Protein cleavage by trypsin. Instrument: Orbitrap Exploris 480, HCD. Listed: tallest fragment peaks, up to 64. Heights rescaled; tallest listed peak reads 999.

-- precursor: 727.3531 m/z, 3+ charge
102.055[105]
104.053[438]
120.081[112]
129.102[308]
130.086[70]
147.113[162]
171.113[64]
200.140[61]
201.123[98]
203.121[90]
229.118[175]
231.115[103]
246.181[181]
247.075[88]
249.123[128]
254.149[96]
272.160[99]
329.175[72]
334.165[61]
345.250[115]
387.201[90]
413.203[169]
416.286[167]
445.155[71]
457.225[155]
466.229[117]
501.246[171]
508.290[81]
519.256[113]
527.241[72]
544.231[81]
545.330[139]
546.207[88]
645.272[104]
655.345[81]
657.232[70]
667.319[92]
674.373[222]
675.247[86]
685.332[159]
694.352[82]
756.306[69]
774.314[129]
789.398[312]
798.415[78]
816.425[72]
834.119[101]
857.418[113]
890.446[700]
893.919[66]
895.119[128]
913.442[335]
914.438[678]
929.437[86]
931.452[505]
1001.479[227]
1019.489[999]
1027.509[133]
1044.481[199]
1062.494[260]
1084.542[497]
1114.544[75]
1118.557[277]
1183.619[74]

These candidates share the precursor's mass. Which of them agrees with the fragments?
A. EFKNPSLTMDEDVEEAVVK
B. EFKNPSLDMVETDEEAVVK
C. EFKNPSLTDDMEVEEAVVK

EFKNPSLDMVETDEEAVVK, labeled B. Matching the b and y ions to the spectrum gives 8 for A, 15 for B and 8 for C.

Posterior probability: 99%
Peak labels:
102.055 → a1
104.053 → imm. M
120.081 → imm. F
129.102 → y1-H2O
130.086 → y1-NH3
147.113 → y1
171.113 → internal AV
201.123 → internal SL
203.121 → internal MV-CO
229.118 → internal LD
231.115 → internal MV
246.181 → y2
247.075 → internal DM
249.123 → a2
329.175 → y6-NH3²⁺
345.250 → y3
387.201 → b3-H2O
413.203 → internal PSLD
416.286 → y4
445.155 → internal DEEA
457.225 → b8-H2O²⁺
466.229 → b8²⁺
501.246 → b4-H2O
519.256 → b4
545.330 → y5
674.373 → y6
685.332 → b6-H2O
789.398 → y7
798.415 → b7-H2O
816.425 → b7
890.446 → y8
913.442 → b8-H2O
931.452 → b8
1001.479 → y9-H2O
1019.489 → y9
1044.481 → b9-H2O
1062.494 → b9
1118.557 → y10